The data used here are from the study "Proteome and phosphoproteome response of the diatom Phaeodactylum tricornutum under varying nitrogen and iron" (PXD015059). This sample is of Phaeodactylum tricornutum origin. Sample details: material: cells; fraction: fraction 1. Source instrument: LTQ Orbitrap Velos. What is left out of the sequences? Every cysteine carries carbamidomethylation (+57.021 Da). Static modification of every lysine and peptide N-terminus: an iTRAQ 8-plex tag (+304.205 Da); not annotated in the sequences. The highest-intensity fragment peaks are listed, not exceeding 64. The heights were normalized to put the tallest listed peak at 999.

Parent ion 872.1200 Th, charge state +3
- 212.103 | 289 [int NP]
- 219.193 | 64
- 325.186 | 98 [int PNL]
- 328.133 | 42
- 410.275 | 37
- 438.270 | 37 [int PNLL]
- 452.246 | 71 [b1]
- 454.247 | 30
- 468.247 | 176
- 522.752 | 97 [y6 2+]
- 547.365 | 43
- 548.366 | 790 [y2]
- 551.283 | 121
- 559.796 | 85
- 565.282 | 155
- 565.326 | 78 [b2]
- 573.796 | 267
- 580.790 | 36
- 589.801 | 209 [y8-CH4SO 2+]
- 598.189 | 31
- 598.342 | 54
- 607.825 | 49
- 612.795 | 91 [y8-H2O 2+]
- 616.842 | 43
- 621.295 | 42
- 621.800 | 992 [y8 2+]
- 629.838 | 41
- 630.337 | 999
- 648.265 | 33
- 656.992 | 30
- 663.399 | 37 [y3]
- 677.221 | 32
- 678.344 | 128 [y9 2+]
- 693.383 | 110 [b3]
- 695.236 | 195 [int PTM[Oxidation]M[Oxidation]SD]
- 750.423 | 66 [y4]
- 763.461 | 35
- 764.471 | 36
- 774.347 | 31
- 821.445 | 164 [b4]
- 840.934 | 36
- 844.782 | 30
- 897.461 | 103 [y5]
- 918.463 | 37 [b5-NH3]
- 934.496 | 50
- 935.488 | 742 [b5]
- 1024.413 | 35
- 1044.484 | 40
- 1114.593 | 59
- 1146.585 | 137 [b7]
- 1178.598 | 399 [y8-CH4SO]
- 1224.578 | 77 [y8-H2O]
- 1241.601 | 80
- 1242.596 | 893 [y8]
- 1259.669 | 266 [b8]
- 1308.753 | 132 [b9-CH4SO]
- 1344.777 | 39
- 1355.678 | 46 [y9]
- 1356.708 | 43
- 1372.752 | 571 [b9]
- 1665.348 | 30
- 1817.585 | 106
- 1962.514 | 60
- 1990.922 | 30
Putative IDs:
- M[Oxidation]IQQNPNLLPTM[Oxidation]M[Oxidation]SDPK, probability 0.99
Mods: oxidation on M1, oxidation on M12 and oxidation on M13
Chemical formula: C97[13C]14H188N28[15N]2O35S3
Matched intensity: 69%
Order not fixed by the main ion series: P6-N7, P10-T11, P16-K17